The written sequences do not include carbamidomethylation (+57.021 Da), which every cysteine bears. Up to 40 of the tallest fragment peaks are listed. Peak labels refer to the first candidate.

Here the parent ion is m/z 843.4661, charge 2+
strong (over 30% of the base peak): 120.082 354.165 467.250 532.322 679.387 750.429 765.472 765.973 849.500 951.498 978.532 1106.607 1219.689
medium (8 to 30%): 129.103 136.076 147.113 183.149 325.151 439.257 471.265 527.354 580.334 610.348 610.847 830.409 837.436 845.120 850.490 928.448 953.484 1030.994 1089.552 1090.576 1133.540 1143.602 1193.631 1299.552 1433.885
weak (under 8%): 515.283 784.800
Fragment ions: {"147.113": "y1 +K", "532.322": "y4 +TQR", "679.387": "y5 +F", "750.429": "y6 +A", "849.500": "y7 +V", "978.532": "y8 +E", "1106.607": "y9 +Q", "1219.689": "y10 +L", "610.348": "y10++", "354.165": "b3 +(-17.03)-QEI", "467.250": "b4 +L", "580.334": "b5 +L", "837.436": "b7 +QE", "129.103": "y1-H2O", "1089.552": "y9-NH3", "439.257": "a4", "120.082": "imm F", "610.847": "y10++ 13C"}
Rank 1: (-17.03)-QEILLQEVAFTQRK, probability 0.99
Elemental formula: C76H124N20O23
Monoisotopic mass: 1684.9148 Da
Precursor error: +1.7 ppm
Species: Homo sapiens
Precursor neutral mass: 1684.918 Da
Residues the ladder does not order: Q1-I3, T11-R13

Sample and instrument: Sample species: Homo sapiens. Recorded for this sample: strain: U2OS; treatment: untreated; time: 0 h; extract: His10-SUMO-2 conjugate purification (denaturing). Proteins were subjected to digestion with trypsin. Method used for fragmentation: HCD.